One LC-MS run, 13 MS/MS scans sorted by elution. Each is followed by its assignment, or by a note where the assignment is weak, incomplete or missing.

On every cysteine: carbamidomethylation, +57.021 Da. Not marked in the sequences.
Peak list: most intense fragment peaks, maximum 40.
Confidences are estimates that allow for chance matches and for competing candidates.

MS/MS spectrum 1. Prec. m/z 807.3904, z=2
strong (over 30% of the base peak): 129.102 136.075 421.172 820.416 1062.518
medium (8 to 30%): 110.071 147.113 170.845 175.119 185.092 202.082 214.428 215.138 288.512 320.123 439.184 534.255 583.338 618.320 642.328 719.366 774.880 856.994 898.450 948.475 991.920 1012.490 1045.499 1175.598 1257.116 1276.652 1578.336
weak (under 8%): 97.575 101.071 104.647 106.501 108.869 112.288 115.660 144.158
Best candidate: SSYTINQTTGE(me)ATAR
Confidence in the match: 85%
Also possible: none
Calculated mass: 1612.7693 Da
Precursor neutral mass: 1612.766 Da
Fragment annotation: 175.119 is y1 | 618.320 is y6 | 719.366 is y7 | 820.416 is y8 | 948.475 is y9 | 1062.518 is y10 | 1175.598 is y11 | 1276.652 is y12 | 439.184 is b4 | 1045.499 is y10-NH3 | 320.123 is b3-H2O | 421.172 is b4-H2O | 534.255 is b5-H2O | 215.138 is internal TI | 101.071 is Imm-Q | 136.075 is Imm-Y

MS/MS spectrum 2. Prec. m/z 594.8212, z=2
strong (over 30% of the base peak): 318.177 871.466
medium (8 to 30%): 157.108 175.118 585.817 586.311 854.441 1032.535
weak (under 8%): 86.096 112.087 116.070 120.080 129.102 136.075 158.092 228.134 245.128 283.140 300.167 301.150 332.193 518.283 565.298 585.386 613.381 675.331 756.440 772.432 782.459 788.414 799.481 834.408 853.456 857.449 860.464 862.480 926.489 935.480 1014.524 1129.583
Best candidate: RPFIVE(me)DE(me)R
Confidence in the match: 90%
Also possible: none
Calculated mass: 1187.6299 Da
Precursor neutral mass: 1187.628 Da
Fragment annotation: 175.118 is y1 | 318.177 is y2 | 675.331 is y5 | 788.414 is y6 | 935.480 is y7 | 1032.535 is y8 | 613.381 is b5 | 756.440 is b6 | 871.466 is b7 | 1014.524 is b8 | 157.108 is y1-H2O | 158.092 is y1-NH3 | 300.167 is y2-H2O | 301.150 is y2-NH3 | 853.456 is b7-H2O | 854.441 is b7-NH3 | 585.386 is a5 | 585.817 is precursor-H2O^2+ | 586.311 is precursor-NH3^2+ | 245.128 is internal PF | 86.096 is Imm-L/I | 112.087 is Imm-R-NH3 | 120.080 is Imm-F

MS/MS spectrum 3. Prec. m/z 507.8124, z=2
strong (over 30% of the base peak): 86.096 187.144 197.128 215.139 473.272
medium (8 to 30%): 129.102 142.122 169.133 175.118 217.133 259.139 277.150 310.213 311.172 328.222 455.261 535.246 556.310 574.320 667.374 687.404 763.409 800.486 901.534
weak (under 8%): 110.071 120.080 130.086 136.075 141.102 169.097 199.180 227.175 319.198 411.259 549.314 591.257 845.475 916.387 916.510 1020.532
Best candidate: ITLLTP(ox)VNK
Confidence in the match: 15%
Also possible: LTLLTP(ox)VNK, probability 15%
Precursor neutral mass: 1013.610 Da
Fragment annotation under the best match: 473.272 is y4 | 574.320 is y5 | 687.404 is y6 | 800.486 is y7 | 901.534 is y8 | 215.139 is b2 | 328.222 is b3 | 129.102 is y1-H2O | 130.086 is y1-NH3 | 455.261 is y4-H2O | 556.310 is y5-H2O | 197.128 is b2-H2O | 310.213 is b3-H2O | 187.144 is a2 | 199.180 is internal LL-CO | 227.175 is internal LL | 86.096 is Imm-L/I

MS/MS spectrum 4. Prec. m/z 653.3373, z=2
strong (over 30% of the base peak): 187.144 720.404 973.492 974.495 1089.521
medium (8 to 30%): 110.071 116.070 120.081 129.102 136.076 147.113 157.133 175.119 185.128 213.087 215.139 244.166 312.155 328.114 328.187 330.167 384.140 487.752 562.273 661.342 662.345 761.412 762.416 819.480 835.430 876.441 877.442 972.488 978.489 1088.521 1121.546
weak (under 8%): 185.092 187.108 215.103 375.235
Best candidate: LAE(me)E(me)DPTFTVR
Confidence in the match: 90%
Also possible: none
Calculated mass: 1304.6612 Da
Precursor neutral mass: 1304.660 Da
Fragment annotation: 175.119 is y1 | 375.235 is y3 | 720.404 is y6 | 835.430 is y7 | 978.489 is y8 | 1121.546 is y9 | 185.128 is b2 | 328.187 is b3 | 157.133 is a2 | 120.081 is Imm-F

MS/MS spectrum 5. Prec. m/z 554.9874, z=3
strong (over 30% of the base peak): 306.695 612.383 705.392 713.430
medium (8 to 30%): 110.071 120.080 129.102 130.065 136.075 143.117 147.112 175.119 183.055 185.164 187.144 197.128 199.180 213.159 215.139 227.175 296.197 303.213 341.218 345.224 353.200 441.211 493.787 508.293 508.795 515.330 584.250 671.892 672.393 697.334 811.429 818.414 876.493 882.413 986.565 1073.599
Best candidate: LTVLYSPALPEGFKK
Confidence in the match: 90%
Also possible: none
Calculated mass: 1661.9392 Da
Precursor neutral mass: 1661.940 Da
Fragment annotation: 147.112 is y1 | 705.392 is y6 | 353.200 is y6^2+ | 986.565 is y9 | 493.787 is y9^2+ | 1073.599 is y10 | 215.139 is b2 | 129.102 is y1-H2O | 197.128 is b2-H2O | 296.197 is b3-H2O | 187.144 is a2 | 120.080 is Imm-F | 136.075 is Imm-Y

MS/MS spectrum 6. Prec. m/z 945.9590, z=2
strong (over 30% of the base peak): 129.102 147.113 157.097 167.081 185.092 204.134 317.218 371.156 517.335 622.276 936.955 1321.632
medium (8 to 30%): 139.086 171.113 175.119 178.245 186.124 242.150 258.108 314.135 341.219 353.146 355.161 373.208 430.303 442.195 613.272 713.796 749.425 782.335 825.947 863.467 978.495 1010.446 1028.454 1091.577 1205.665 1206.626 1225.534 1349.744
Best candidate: (ac)-AAEGAKDDLDNTMSLLGK
Confidence in the match: 90%
Also possible: none
Calculated mass: 1889.9041 Da
Precursor neutral mass: 1889.903 Da
Fragment annotation: 147.113 is y1 | 204.134 is y2 | 317.218 is y3 | 430.303 is y4 | 517.335 is y5 | 749.425 is y7 | 863.467 is y8 | 978.495 is y9 | 1091.577 is y10 | 1321.632 is y12 | 185.092 is b2 | 314.135 is b3 | 371.156 is b4 | 442.195 is b5 | 1028.454 is b10 | 622.276 is b12^2+ | 129.102 is y1-H2O | 186.124 is y2-H2O | 167.081 is b2-H2O | 353.146 is b4-H2O | 782.335 is b8-H2O | 1010.446 is b10-H2O | 1225.534 is b12-H2O | 613.272 is b12-H2O^2+ | 157.097 is a2 | 936.955 is precursor-H2O^2+ | 171.113 is internal LG | 258.108 is internal AEG

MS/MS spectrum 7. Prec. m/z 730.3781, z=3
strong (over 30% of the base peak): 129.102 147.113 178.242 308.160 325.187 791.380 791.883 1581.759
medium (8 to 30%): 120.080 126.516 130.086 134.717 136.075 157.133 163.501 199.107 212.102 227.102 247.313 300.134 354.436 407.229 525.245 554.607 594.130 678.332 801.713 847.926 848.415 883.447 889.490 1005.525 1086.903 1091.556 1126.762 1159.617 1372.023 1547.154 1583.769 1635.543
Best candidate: NPIVALP(ox)ETFSDVSDRWVK
Confidence in the match: 25%
Also possible: none
Precursor neutral mass: 2188.112 Da
Fragment annotation: 147.113 is y1 | 889.490 is y7 | 1091.556 is y9 | 1581.759 is y13 | 791.380 is y13^2+ | 847.926 is y14^2+ | 883.447 is y15^2+ | 212.102 is b2 | 325.187 is b3 | 129.102 is y1-H2O | 130.086 is y1-NH3 | 308.160 is b3-NH3 | 407.229 is b4-NH3 | 1583.769 is b15-H2O | 120.080 is Imm-F | 791.883 is y13^2+ M+1

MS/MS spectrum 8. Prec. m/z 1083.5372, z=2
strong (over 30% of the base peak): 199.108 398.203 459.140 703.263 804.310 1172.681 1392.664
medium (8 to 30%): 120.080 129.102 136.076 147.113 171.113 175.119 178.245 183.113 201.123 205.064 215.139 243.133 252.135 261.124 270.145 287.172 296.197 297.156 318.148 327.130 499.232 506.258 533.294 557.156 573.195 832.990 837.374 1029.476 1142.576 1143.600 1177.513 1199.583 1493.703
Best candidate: LIM(ox)GLETPDNGSFE(me)VGETVK
Confidence in the match: 30%
Also possible: LIM(ox)GLETPD(me)NGSFEVGETVK, probability 5%
Precursor neutral mass: 2165.060 Da
Fragment annotation under the best match: 147.113 is y1 | 533.294 is y5 | 1392.664 is y13 | 1493.703 is y14 | 129.102 is y1-H2O | 120.080 is Imm-F

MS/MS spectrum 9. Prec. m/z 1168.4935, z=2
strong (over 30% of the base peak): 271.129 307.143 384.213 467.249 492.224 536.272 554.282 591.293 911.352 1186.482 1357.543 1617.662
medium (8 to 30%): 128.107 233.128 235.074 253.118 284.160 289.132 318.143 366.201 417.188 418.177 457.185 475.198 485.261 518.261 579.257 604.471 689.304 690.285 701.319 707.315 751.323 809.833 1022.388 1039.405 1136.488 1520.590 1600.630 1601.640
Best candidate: (ac)-LDLTSM(ox)PYGNFQCCVGQCK
Confidence in the match: 85%
Also possible: none
Calculated mass: 2334.9741 Da
Precursor neutral mass: 2334.972 Da
Fragment annotation: 307.143 is y2 | 492.224 is y4 | 591.293 is y5 | 751.323 is y6 | 911.352 is y7 | 1039.405 is y8 | 1186.482 is y9 | 1357.543 is y11 | 1617.662 is y13 | 271.129 is b2 | 384.213 is b3 | 485.261 is b4 | 289.132 is y2-H2O | 417.188 is y3-H2O | 418.177 is y3-NH3 | 475.198 is y4-NH3 | 1022.388 is y8-NH3 | 1600.630 is y13-NH3 | 253.118 is b2-H2O | 366.201 is b3-H2O | 467.249 is b4-H2O | 554.282 is b5-H2O | 701.319 is b6-H2O | 128.107 is a1 | 1136.488 is precursor-CH4SO^2+ | 235.074 is internal SM(ox) | 318.143 is internal PYG | 579.257 is internal PYGNF | 707.315 is internal PYGNFQ | 1601.640 is y13-NH3 M+1

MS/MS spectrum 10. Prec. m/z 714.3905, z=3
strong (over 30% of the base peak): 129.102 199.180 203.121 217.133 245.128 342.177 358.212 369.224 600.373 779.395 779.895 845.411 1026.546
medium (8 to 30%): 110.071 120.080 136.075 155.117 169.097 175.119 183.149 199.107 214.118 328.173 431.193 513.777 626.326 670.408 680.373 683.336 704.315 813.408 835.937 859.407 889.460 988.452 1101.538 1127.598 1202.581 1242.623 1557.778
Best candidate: LLPFIPAFDTPEGE(me)PLKDK
Confidence in the match: 20%
Also possible: LLPFIPAFDTPE(me)GEPLKDK, probability 20%
Precursor neutral mass: 2140.150 Da
Fragment annotation under the best match: 600.373 is y5 | 1026.546 is y9 | 513.777 is y9^2+ | 1127.598 is y10 | 1242.623 is y11 | 1557.778 is y14 | 779.395 is y14^2+ | 835.937 is y15^2+ | 129.102 is y1-H2O | 199.180 is a2 | 358.212 is internal LPF | 431.193 is internal PAFD | 120.080 is Imm-F | 779.895 is y14^2+ M+1

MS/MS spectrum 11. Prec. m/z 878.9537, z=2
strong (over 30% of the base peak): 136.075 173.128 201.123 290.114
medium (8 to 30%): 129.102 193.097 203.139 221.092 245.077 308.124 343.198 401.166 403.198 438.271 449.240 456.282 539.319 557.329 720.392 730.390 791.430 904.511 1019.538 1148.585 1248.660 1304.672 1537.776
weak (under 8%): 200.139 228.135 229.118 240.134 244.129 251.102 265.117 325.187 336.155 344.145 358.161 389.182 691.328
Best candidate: VDKLTYALDEVGYSIA
Confidence in the match: 99%
Also possible: none
Calculated mass: 1755.8931 Da
Precursor neutral mass: 1755.893 Da
Fragment annotation: 203.139 is y2 | 343.198 is b3 | 456.282 is b4 | 557.329 is b5 | 720.392 is b6 | 791.430 is b7 | 904.511 is b8 | 1019.538 is b9 | 1148.585 is b10 | 1304.672 is b12 | 325.187 is b3-H2O | 438.271 is b4-H2O | 539.319 is b5-H2O | 173.128 is internal SI-CO | 193.097 is internal GY-CO | 201.123 is internal SI | 221.092 is internal GY | 229.118 is internal LD | 244.129 is internal DK | 245.077 is internal DE | 251.102 is internal YS | 265.117 is internal TY | 290.114 is internal GYS-H2O | 308.124 is internal GYS | 336.155 is internal TYA | 344.145 is internal DEV | 358.161 is internal LDE | 401.166 is internal DEVG | 449.240 is internal LTYA | 136.075 is Imm-Y

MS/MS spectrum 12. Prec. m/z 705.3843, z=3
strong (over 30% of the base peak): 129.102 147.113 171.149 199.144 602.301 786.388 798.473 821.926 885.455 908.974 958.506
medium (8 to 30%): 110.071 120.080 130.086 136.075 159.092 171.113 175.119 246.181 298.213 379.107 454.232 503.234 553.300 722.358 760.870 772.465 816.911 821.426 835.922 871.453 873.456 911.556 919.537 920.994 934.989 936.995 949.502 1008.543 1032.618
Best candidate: VVVAILTEQPDLPVEQVVK + a calcium ion in place of two protons (+37.947 Da) (site open)
Confidence in the match: 40%
Also possible: none
Precursor neutral mass: 2113.131 Da
Fragment annotation: 147.113 is y1 | 246.181 is y2 | 798.473 is y7 | 911.556 is y8 | 816.911 is y14^2+ | 873.456 is y15^2+ | 908.974 is y16^2+ | 958.506 is y17^2+ | 199.144 is b2 | 298.213 is b3 | 129.102 is y1-H2O | 130.086 is y1-NH3 | 949.502 is y17-H2O^2+ | 171.149 is a2 | 171.113 is internal VA | 454.232 is internal QPDL | 553.300 is internal PVEQV

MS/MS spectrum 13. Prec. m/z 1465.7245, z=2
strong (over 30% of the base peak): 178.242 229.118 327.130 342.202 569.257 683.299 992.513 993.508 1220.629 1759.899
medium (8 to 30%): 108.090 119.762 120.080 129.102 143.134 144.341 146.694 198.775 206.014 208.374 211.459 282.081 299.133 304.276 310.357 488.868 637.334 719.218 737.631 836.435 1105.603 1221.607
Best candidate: EVIFPDNLENPDEVVN(deam)IGVQAFQQSK
Confidence in the match: 90%
Also possible: none
Calculated mass: 2929.4345 Da
Precursor neutral mass: 2929.434 Da
Fragment annotation: 637.334 is y5 | 836.435 is y7 | 992.513 is y9 | 1105.603 is y10 | 1220.629 is y11 | 1759.899 is y16 | 1221.607 is y22^2+ | 229.118 is b2 | 342.202 is b3 | 129.102 is y1-H2O | 327.130 is internal PDN | 569.257 is internal PDNLE | 683.299 is internal PDNLEN | 120.080 is Imm-F

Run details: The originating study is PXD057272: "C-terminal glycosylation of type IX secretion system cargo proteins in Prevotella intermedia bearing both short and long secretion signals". In terms of species, the sample is from Prevotella intermedia ATCC 25611 = DSM 20706. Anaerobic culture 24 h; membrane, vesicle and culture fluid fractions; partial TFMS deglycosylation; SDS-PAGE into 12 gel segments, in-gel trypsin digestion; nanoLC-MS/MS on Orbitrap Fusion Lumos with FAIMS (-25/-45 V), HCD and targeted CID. Recorded for this sample: strain: ATCC 25611; medium: brain-heart infusion and tryptic soy broth with hemin, vitamin K and cysteine; time: 24 h growth. Digestion: trypsin. Note that the instrument was Orbitrap Fusion Lumos.